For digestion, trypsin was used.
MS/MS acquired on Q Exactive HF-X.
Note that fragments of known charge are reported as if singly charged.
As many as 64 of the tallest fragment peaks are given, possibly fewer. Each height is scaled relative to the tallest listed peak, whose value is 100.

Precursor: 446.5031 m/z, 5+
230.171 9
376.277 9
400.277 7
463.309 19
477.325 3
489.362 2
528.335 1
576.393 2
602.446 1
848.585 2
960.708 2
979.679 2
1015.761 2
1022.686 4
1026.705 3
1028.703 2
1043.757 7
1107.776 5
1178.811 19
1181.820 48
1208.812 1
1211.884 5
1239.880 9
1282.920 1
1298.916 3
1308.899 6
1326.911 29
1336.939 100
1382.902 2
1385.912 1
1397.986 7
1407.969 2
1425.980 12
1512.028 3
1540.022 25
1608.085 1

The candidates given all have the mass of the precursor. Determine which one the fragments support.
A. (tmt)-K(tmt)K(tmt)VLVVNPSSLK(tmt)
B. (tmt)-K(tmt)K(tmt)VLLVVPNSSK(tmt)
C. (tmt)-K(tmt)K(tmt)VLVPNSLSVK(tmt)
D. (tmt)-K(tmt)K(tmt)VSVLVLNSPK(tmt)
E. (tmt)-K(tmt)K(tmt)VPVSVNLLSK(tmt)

Candidate E. Matched b and y ions stand at 4 for A, 3 for B, 2 for C, 2 for D and 8 for E.

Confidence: almost certain, 99%
Annotated peaks:
- 376.277: y1
- 463.309: y2
- 576.393: y3
- 1043.757: b3
- 1239.880: b5
- 1326.911: b6
- 1425.980: b7
- 1540.022: b8
- 1308.899: b6-H2O
- 1407.969: b7-H2O
- 1015.761: a3
- 1211.884: a5
- 1298.916: a6
- 1397.986: a7
- 1512.028: a8
- 230.171: intact tag